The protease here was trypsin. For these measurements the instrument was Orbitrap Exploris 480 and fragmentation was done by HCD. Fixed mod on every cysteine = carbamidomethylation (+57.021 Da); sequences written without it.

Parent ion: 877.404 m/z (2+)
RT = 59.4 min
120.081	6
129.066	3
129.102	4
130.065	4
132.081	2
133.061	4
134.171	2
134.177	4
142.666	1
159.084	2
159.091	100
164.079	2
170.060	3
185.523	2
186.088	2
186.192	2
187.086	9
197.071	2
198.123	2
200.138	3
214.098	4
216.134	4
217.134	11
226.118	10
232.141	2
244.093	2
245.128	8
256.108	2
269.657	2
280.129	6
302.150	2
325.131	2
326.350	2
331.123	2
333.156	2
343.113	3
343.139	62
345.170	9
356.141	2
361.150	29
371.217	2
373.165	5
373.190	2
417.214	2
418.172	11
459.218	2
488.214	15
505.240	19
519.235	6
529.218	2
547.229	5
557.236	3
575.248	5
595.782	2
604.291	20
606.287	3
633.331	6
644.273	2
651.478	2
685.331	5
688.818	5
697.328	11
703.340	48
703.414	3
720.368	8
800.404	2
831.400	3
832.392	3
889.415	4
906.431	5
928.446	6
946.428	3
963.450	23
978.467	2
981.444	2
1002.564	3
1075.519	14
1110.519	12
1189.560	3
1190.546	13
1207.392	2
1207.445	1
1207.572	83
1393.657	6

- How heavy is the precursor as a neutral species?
  The value is 1752.793 Da, the product of (m/z − 1.00728) and 2.

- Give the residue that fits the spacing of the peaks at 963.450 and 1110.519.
  Gap of 147.069 observed, consistent with residue mass 147.068 for phenylalanine (F).

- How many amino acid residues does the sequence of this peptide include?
  15 residues in total.

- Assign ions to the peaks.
  133.061 is y1+ +N; 280.129 is y2+ +F; 505.240 is y4+ +PQ; 633.331 is y5+ +K; 720.368 is y6+ +S; 906.431 is y8+ +GE; 963.450 is y9+ +G; 1110.519 is y10+ +F; 1207.572 is y11+ +P; 604.291 is y11++; 1393.657 is y12+ +W; 697.328 is y12++; 361.150 is b3+ +SSW; 547.229 is b4+ +W; 488.214 is y4-NH3+; 703.340 is y6-NH3+; 831.400 is y7-H2O+; 946.428 is y9-NH3+; 1189.560 is y11-H2O+; 1190.546 is y11-NH3+; 595.782 is y11-NH3++; 688.818 is y12-NH3++; 343.139 is b3-H2O+; 529.218 is b4-H2O+; 333.156 is a3+; 519.235 is a4+; 198.123 is internal-PQ-CO; 216.134 is internal-SK; 217.134 is internal-PF-CO; 226.118 is internal-PQ; 244.093 is internal-GGE; 245.128 is internal-PF; 302.150 is internal-PFG; 331.123 is internal-GGES; 345.170 is internal-WW-CO; 373.165 is internal-WW; 575.248 is internal-PFGGES; 120.081 is immonium F; 159.091 is immonium W

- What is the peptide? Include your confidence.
  SSWWPFGGESKPQFN
Conf.: 99%

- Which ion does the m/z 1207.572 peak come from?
  At m/z 1207.572 the ion is y11+, which denotes the last 11 residues (PFGGESKPQFN), charge 1+.

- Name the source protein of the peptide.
  Sucrose-binding protein (SBP, Q04672, Glycine max), residues 299 to 313 (shared; other genes: 1).

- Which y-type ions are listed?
  y1, y2, y4, y5, y6, y8, y9, y10, y11 and y12.